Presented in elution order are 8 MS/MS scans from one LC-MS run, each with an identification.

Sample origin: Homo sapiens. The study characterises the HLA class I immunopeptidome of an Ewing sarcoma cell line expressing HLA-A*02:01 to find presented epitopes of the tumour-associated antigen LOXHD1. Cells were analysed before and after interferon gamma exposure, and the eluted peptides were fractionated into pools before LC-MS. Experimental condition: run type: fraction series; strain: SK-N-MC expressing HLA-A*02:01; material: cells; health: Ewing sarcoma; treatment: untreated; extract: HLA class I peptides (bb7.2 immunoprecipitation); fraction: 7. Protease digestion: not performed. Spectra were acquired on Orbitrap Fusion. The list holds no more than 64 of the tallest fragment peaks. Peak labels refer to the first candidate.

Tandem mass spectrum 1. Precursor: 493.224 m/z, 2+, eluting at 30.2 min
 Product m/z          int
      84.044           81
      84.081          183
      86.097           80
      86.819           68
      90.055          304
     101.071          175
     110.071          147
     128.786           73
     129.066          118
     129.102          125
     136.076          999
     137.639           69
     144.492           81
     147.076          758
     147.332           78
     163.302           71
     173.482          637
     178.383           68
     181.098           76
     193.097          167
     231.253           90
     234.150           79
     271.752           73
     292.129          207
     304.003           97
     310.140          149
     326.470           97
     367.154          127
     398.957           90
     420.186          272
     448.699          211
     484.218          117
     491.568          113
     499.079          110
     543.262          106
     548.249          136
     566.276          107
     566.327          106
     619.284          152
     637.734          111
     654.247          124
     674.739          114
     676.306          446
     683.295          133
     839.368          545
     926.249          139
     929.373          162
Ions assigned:
* 84.044 = immonium Q-NH3
* 90.055 = y1
* 101.071 = immonium Q
* 129.066 = y2-H2O
* 136.076 = immonium Y
* 147.076 = y2
* 292.129 = b2
* 310.140 = y3
* 420.186 = b3
* 484.218 = precursor-H2O++
* 548.249 = b4
* 619.284 = b5
* 676.306 = b6
* 839.368 = b7
Ranked matches:
- YQQQAGYGA: 0.99
Elemental formula: C43H60N12O15; Cleavages seen: 7 of 8; Measured neutral mass: 984.433 Da; Residues whose order the peaks leave open: Y1-Q2

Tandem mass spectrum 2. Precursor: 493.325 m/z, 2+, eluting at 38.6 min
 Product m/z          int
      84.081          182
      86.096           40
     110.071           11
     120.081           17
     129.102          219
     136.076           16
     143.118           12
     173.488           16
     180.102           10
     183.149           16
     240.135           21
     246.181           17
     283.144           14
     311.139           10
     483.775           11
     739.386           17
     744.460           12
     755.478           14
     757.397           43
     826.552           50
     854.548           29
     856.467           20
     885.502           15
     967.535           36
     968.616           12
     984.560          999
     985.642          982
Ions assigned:
* 84.081 = immonium K-NH3
* 86.096 = immonium L/I
* 744.460 = y7
* 755.478 = b7
* 826.552 = a8
* 854.548 = b8
* 985.642 = precursor
Ranked matches:
- KLQSKVAVL: 0.90
Elemental formula: C45H84N12O12; Cleavages seen: 3 of 8; Measured neutral mass: 984.635 Da; Residues whose order the peaks leave open: K1-L2, Q3-A7

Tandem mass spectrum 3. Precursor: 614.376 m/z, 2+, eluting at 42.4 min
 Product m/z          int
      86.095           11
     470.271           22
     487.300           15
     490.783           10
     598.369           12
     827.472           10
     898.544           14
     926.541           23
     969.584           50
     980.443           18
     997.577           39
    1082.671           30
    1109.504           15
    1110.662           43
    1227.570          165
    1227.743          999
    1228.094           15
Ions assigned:
* 86.095 = immonium L/I
* 470.271 = b4
* 490.783 = b9-NH3++
* 598.369 = b5
* 827.472 = b7
* 898.544 = a8
* 926.541 = b8
* 969.584 = a9
* 997.577 = b9
* 1082.671 = a10
* 1110.662 = b10
* 1227.743 = precursor
Ranked matches:
- RLAEKTQVAIV: 0.90
Elemental formula: C54H98N16O16; Cleavages seen: 6 of 10; Measured neutral mass: 1226.737 Da; Residues whose order the peaks leave open: R1-E4, T6-Q7

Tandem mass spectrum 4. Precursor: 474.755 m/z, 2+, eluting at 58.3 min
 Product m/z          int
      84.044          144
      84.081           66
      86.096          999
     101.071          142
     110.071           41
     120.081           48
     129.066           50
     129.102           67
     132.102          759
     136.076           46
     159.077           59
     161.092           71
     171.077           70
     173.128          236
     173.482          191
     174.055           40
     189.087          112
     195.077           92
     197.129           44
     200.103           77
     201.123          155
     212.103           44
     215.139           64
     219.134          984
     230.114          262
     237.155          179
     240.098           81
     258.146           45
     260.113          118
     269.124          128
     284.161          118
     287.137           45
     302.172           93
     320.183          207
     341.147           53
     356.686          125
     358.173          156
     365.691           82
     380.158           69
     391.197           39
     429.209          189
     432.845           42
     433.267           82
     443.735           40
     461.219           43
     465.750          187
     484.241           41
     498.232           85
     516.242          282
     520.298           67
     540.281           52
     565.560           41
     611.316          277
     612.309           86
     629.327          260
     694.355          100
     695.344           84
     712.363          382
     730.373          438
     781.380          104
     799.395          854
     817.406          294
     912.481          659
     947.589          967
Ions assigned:
* 84.044 = immonium Q-NH3
* 86.096 = immonium L/I
* 101.071 = immonium Q
* 132.102 = y1
* 159.077 = int. AS
* 161.092 = int. TS-CO
* 171.077 = int. TS-H2O
* 189.087 = int. TS
* 197.129 = int. LT-H2O
* 200.103 = int. QA
* 201.123 = y2-H2O
* 212.103 = b2-H2O
* 215.139 = int. LT
* 219.134 = y2
* 230.114 = b2
* 269.124 = int. QAS-H2O
* 287.137 = int. QAS
* 302.172 = y3-H2O
* 320.183 = y3
* 341.147 = b3-NH3
* 358.173 = b3
* 429.209 = b4
* 433.267 = y4
* 465.750 = precursor-H2O++
* 498.232 = b5-H2O
* 516.242 = b5
* 520.298 = y5
* 611.316 = b6-H2O
* 629.327 = b6
* 712.363 = b7-H2O
* 730.373 = b7
* 799.395 = b8-H2O
* 817.406 = b8
Ranked matches:
- TQQASLTSL: 0.99
Elemental formula: C39H69N11O16; Cleavages seen: 7 of 8; Measured neutral mass: 947.495 Da; Residues whose order the peaks leave open: T1-Q2

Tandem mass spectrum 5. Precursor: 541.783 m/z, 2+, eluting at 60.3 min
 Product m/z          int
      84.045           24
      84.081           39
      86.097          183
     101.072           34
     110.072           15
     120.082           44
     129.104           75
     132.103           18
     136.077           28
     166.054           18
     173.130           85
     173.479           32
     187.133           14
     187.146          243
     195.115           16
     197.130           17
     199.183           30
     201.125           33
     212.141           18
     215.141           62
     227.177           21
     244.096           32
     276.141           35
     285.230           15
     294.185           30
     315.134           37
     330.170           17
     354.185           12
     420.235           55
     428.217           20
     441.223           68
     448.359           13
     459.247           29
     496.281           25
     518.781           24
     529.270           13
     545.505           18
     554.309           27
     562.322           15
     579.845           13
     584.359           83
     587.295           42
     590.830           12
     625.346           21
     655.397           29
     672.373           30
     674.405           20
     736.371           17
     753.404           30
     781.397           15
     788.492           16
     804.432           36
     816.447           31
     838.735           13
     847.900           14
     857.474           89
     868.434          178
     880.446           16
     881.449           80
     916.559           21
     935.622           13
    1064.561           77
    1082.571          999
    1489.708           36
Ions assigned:
* 84.045 = immonium Q-NH3
* 84.081 = immonium K-NH3
* 86.097 = immonium L/I
* 101.072 = immonium Q
* 120.082 = immonium F
* 187.146 = a2
* 197.130 = b2-H2O
* 215.141 = b2
* 294.185 = y2
* 315.134 = int. DQA
* 330.170 = b3
* 428.217 = int. LDQA
* 441.223 = y3
* 459.247 = b8++
* 529.270 = b5
* 554.309 = y4
* 625.346 = y5
* 753.404 = y6
* 804.432 = y7-CH4SO
* 868.434 = y7
* 1082.571 = precursor
Ranked matches:
- TLDQAIM(+15.99)KF: 0.99
Elemental formula: C48H79N11O15S; Cleavages seen: 7 of 8; Measured neutral mass: 1081.551 Da; Residues whose order the peaks leave open: T1-L2

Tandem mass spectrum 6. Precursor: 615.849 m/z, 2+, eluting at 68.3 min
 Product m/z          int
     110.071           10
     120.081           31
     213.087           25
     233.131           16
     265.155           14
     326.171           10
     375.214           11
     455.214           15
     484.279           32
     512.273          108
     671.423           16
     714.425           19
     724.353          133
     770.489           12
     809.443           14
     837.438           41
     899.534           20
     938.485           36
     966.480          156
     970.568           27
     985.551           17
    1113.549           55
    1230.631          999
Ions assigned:
* 233.131 = a2
* 484.279 = b9-H2O++
* 671.423 = y6
* 770.489 = y7
* 899.534 = y8
* 970.568 = y9
* 985.551 = b9
Ranked matches:
- M(+15.99)LAEVGRVLQV: 0.90
Elemental formula: C53H95N15O16S; Cleavages seen: 5 of 10; Measured neutral mass: 1229.683 Da; Residues whose order the peaks leave open: M1-L2, G6-L9, Q10-V11
Apparently also in the isolation window: RAFHPDLEFV (2+, m/z 615.82): y2 265.155, b3 375.214, b4 512.273, b6 724.353, b7 837.438, b8 966.480, b9 1113.549

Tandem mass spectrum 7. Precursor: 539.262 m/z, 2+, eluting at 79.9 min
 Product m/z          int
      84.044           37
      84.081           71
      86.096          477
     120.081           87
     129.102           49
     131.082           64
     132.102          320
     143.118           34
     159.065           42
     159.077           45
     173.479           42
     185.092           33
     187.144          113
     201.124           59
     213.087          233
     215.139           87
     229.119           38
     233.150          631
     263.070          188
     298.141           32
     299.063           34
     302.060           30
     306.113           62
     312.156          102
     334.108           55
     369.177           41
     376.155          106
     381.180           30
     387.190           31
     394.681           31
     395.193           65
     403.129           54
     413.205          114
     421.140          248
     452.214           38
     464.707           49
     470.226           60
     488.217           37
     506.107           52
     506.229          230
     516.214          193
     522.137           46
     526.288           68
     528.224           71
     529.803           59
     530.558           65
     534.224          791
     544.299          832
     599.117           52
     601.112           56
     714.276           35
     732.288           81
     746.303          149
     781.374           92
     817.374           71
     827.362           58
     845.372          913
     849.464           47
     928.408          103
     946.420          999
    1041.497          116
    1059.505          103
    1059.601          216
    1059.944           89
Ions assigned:
* 86.096 = immonium L/I
* 131.082 = a2
* 132.102 = y1
* 159.077 = b2
* 185.092 = int. PD-CO
* 201.124 = int. VT
* 213.087 = int. PD
* 215.139 = y2-H2O
* 229.119 = int. DL
* 233.150 = y2
* 263.070 = int. M(+15.99)D
* 306.113 = b3
* 312.156 = int. PDV
* 334.108 = int. AM(+15.99)D
* 376.155 = int. M(+15.99)DL
* 403.129 = b4-H2O
* 413.205 = int. PDVT
* 421.140 = b4
* 470.226 = b5-CH4SO
* 506.229 = a5
* 516.214 = b5-H2O
* 526.288 = y5-H2O
* 534.224 = b5
* 544.299 = y5
* 746.303 = b7
* 781.374 = b8-CH4SO
* 817.374 = a8
* 827.362 = b8-H2O
* 845.372 = b8
* 928.408 = b9-H2O
* 946.420 = b9
Ranked matches:
- SAM(+15.99)DLPDVTL: 0.99
Elemental formula: C45H76N10O18S; Cleavages seen: 7 of 9; Measured neutral mass: 1076.509 Da; Residues whose order the peaks leave open: S1-A2, P6-D7

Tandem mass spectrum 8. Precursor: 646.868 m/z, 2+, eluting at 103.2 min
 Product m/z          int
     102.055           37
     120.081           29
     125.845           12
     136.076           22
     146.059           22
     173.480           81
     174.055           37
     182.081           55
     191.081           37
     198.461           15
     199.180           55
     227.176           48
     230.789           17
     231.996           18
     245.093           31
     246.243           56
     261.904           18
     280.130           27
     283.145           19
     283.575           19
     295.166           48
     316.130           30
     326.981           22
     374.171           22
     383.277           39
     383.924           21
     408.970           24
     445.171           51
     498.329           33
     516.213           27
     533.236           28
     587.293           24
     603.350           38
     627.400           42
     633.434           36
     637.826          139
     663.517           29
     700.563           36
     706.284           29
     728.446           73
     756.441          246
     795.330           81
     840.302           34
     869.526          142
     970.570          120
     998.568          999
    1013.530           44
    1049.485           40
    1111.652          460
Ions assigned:
* 102.055 = immonium E
* 120.081 = immonium F
* 136.076 = immonium Y
* 182.081 = y1
* 199.180 = int. LL-CO
* 227.176 = int. LL
* 295.166 = y2
* 374.171 = int. PFE
* 383.277 = b3
* 627.400 = b5
* 728.446 = a6
* 756.441 = b6
* 869.526 = b7
* 970.570 = a8
* 998.568 = b8
* 1111.652 = b9
Ranked matches:
- RLLPFELEIY: 0.99
Elemental formula: C63H97N13O16; Cleavages seen: 6 of 9; Measured neutral mass: 1291.721 Da; Residues whose order the peaks leave open: R1-L3, P4-F5